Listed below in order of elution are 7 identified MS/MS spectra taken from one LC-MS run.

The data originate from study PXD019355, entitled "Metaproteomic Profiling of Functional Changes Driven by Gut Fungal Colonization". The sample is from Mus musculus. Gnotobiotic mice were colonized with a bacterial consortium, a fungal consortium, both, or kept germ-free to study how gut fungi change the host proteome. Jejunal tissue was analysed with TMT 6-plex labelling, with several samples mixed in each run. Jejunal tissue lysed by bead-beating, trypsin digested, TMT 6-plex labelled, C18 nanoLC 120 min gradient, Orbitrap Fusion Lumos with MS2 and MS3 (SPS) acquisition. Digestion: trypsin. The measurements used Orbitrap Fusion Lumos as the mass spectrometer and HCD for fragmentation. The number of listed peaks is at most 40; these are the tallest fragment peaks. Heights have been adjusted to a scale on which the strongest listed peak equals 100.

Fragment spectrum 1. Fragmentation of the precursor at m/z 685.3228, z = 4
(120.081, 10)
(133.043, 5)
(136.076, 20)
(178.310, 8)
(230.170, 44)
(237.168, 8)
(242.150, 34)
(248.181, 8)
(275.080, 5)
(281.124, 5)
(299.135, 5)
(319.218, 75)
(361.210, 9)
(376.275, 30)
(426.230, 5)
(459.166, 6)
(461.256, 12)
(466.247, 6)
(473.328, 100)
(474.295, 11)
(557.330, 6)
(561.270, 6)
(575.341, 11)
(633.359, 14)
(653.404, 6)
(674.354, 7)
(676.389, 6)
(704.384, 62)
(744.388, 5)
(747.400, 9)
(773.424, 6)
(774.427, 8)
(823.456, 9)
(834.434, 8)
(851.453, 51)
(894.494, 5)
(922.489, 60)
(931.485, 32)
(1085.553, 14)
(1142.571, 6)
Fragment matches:
y2+: 473.328
b4+: 704.384
b6+: 922.489
b5+: 851.453
cleaved tag: 230.170
y6+: 931.485
y1+: 376.275
immonium Y: 136.076
b7+: 1085.553
y3+: 633.359
b3+: 575.341
b2+: 474.295
immonium F: 120.081
b1+: 361.210
y4+: 747.400
a5+: 823.456
y2++: 237.168
y5+: 834.434
int. PSNC[Carbamidomethyl]: 459.166
a4+: 676.389
y6++: 466.247
b3-H2O+: 557.330
b8+: 1142.571
a6+: 894.494
immonium C(cam): 133.043
int. NC[Carbamidomethyl]: 275.080
int. PSN-H2O: 281.124
int. PSN: 299.135
Potential peptides:
1. [TMT6plex]-MITEFAYGTGSC[Carbamidomethyl]MEPSNC[Carbamidomethyl]PK[TMT6plex]	99%
Mods: a TMT 6/10/11-plex tag on the N-terminus, carbamidomethylation on C12, carbamidomethylation on C18 and a TMT 6/10/11-plex tag on K20
Cleavages seen: 14 of 19
Order taken from the database: T9-E14

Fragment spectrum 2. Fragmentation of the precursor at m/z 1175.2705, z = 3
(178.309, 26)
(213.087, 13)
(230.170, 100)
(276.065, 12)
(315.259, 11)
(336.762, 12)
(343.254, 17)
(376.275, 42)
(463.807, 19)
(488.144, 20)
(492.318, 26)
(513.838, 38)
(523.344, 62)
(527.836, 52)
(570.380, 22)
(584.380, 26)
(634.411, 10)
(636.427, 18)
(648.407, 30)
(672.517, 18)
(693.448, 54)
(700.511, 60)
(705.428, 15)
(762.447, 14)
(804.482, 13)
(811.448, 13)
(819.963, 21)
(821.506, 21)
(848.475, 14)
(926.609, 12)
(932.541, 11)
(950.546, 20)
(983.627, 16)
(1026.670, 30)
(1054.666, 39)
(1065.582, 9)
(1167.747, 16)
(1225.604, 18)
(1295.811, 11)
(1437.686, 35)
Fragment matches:
cleaved tag: 230.170
y2+: 523.344
b2+: 700.511
y4+: 693.448
b6++: 527.836
y1+: 376.275
b6+: 1054.666
y10+: 1437.686
b8++: 648.407
a6+: 1026.670
b5++: 492.318
b7++: 584.380
b11++: 819.963
y5+: 821.506
int. DPDC[Carbamidomethyl]: 488.144
y6+: 950.546
b4++: 463.807
y3+: 636.427
y8+: 1225.604
a2+: 672.517
b1+: 343.254
b5+: 983.627
b7+: 1167.747
b9++: 705.428
b10++: 762.447
b12++: 848.475
b11-NH3++: 811.448
int. DP: 213.087
y5-NH3+: 804.482
int. DC[Carbamidomethyl]: 276.065
b4+: 926.609
b8+: 1295.811
y6-H2O+: 932.541
a1+: 315.259
y7+: 1065.582
Potential peptides:
1. [TMT6plex]-IK[TMT6plex]PEGAIQNNDGLYDPDC[Carbamidomethyl]DEQGLFK[TMT6plex]	99%
Mods: a TMT 6/10/11-plex tag on the N-terminus, a TMT 6/10/11-plex tag on K2, carbamidomethylation on C18 and a TMT 6/10/11-plex tag on K25
Cleavages seen: 20 of 24
Order taken from the database: P3-E4, L13-D15, P16-D17

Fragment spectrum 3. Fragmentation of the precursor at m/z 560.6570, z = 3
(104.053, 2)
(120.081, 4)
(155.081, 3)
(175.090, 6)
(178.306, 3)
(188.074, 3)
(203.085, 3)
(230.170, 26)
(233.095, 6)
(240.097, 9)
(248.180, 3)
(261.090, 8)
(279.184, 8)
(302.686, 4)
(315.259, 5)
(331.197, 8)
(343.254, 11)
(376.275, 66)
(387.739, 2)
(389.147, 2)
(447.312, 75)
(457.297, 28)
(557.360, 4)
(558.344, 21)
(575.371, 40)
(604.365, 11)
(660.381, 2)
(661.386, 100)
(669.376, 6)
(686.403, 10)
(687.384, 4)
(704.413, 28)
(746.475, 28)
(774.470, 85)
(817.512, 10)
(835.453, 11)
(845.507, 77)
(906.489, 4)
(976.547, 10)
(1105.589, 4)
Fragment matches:
b4+: 661.386
b5+: 774.470
b6+: 845.507
y2+: 447.312
y1+: 376.275
y3+: 575.371
y4+: 704.413
b2+: 457.297
a5+: 746.475
cleaved tag: 230.170
y3-NH3+: 558.344
b3+: 604.365
y5+: 835.453
b1+: 343.254
b7+: 976.547
y4-H2O+: 686.403
a6+: 817.512
int. ME: 261.090
int. AM-CO: 175.090
int. ME-CO: 233.095
a1+: 315.259
b8+: 1105.589
y6+: 906.489
y4-NH3+: 687.384
y3-H2O+: 557.360
immonium F: 120.081
int. AM: 203.085
immonium M: 104.053
int. MEQ: 389.147
Potential peptides:
1. [TMT6plex]-LNFGLAMEQAK[TMT6plex]	99%
Mods: a TMT 6/10/11-plex tag on the N-terminus and a TMT 6/10/11-plex tag on K11
Cleavages seen: 10 of 10
Order taken from the database: none

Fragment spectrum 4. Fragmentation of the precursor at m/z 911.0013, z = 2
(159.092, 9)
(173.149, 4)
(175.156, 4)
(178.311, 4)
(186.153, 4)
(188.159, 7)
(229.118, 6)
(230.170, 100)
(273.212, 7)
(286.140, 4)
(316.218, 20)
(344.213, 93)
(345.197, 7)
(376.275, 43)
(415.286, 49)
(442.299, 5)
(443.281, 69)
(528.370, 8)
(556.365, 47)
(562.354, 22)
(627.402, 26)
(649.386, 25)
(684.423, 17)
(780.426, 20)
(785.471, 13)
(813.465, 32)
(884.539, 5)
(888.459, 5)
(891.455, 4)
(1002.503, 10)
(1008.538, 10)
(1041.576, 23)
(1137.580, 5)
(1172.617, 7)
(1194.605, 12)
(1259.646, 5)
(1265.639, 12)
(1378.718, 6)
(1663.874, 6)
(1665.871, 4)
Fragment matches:
cleaved tag: 230.170
b1+: 344.213
b2+: 443.281
a2+: 415.286
b3+: 556.365
y1+: 376.275
b6+: 813.465
b4+: 627.402
y3+: 649.386
b8+: 1041.576
y2+: 562.354
a1+: 316.218
y4+: 780.426
b5+: 684.423
a6+: 785.471
y9+: 1265.639
y8+: 1194.605
y6+: 1008.538
immonium W: 159.092
a3+: 528.370
b9+: 1172.617
y10+: 1378.718
int. EV: 229.118
b10+: 1259.646
y7+: 1137.580
y5-H2O+: 891.455
int. GEV: 286.140
Potential peptides:
1. [TMT6plex]-NVLAGEVEMSWK[TMT6plex]	99%
Mods: a TMT 6/10/11-plex tag on the N-terminus and a TMT 6/10/11-plex tag on K12
Cleavages seen: 10 of 11
Order taken from the database: V7-E8

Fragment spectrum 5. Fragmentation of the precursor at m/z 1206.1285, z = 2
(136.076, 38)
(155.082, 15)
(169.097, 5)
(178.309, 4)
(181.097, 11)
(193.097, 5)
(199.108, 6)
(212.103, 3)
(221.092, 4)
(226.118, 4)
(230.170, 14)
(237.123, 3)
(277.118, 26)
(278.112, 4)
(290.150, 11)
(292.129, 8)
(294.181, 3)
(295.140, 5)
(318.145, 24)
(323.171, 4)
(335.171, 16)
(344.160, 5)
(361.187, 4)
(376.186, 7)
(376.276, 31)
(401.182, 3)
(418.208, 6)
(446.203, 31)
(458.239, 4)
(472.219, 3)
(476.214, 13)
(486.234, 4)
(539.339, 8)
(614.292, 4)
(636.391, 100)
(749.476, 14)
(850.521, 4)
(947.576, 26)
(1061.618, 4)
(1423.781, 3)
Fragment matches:
y3+: 636.391
immonium Y: 136.076
y1+: 376.276
int. PGYQ: 446.203
y6+: 947.576
b2+: 277.118
int. PGY: 318.145
int. PG: 155.082
y4+: 749.476
cleaved tag: 230.170
int. PTYN: 476.214
int. PT-H2O: 181.097
y2+: 539.339
int. YQ: 292.129
b3+: 376.186
int. PT: 199.108
int. PA: 169.097
int. GY-CO: 193.097
int. PAPGYQ: 614.292
int. YN: 278.112
int. PAPGY: 486.234
int. PAPG: 323.171
y5+: 850.521
int. QP: 226.118
int. GY: 221.092
y7+: 1061.618
int. NP: 212.103
Potential peptides:
1. [Acetyl]-AYVPAPGYQPTYNPTLPYK[TMT6plex]	99%
Mods: acetylation on the N-terminus and a TMT 6/10/11-plex tag on K19
Cleavages seen: 9 of 18
Order taken from the database: A1-Y2, P4-Y12

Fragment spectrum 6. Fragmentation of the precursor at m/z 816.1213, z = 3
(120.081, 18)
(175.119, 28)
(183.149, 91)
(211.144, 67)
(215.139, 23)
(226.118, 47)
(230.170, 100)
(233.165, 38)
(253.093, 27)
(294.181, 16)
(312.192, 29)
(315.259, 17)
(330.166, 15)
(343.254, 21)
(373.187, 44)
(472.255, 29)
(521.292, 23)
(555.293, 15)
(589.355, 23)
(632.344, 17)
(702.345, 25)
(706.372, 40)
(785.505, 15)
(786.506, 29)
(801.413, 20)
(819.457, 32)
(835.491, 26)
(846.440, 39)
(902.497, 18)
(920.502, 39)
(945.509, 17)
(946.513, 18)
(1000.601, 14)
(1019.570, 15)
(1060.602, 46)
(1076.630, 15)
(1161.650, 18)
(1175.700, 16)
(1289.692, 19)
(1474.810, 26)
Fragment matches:
cleaved tag: 230.170
b5+: 706.372
b7+: 920.502
b6+: 819.457
y1+: 175.119
b2+: 521.292
b7-H2O+: 902.497
y11+: 1175.700
y10+: 1076.630
b8+: 1019.570
Potential peptides:
1. [TMT6plex]-YQAGGLTVHDVTTTLTSLLAR	90%
Mods: a TMT 6/10/11-plex tag on the N-terminus
Cleavages seen: 8 of 20
Order taken from the database: Y1-Q2, A3-G5, H9-D10, T12-A20
Probably co-isolated: [TMT6plex]-ISSDVDVVLLWR/2 at m/z 815.97, with b4+ 632.344, y6+ 785.505, b6+ 846.440, b7+ 945.509

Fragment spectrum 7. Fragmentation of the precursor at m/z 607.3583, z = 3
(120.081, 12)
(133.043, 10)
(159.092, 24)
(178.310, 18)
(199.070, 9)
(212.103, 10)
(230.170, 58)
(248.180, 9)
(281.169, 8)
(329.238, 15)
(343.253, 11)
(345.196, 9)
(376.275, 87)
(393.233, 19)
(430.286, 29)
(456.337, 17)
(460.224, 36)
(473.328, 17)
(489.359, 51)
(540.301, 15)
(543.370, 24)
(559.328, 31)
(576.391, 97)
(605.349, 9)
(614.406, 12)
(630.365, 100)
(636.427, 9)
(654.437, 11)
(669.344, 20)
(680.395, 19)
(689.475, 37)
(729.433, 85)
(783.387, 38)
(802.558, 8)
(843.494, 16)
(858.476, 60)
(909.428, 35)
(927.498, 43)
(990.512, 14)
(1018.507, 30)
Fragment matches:
b4+: 630.365
y3+: 576.391
y1+: 376.275
b5+: 729.433
b6+: 858.476
cleaved tag: 230.170
y2+: 489.359
y4+: 689.475
b3+: 559.328
b7+: 1018.507
b2+: 430.286
b1+: 329.238
a7+: 990.512
immonium C(cam): 133.043
y5+: 802.558
Potential peptides:
1. [TMT6plex]-VTEAVEC[Carbamidomethyl]LLSLK[TMT6plex]	99%
Mods: a TMT 6/10/11-plex tag on the N-terminus, carbamidomethylation on C7 and a TMT 6/10/11-plex tag on K12
Cleavages seen: 11 of 11
Order taken from the database: none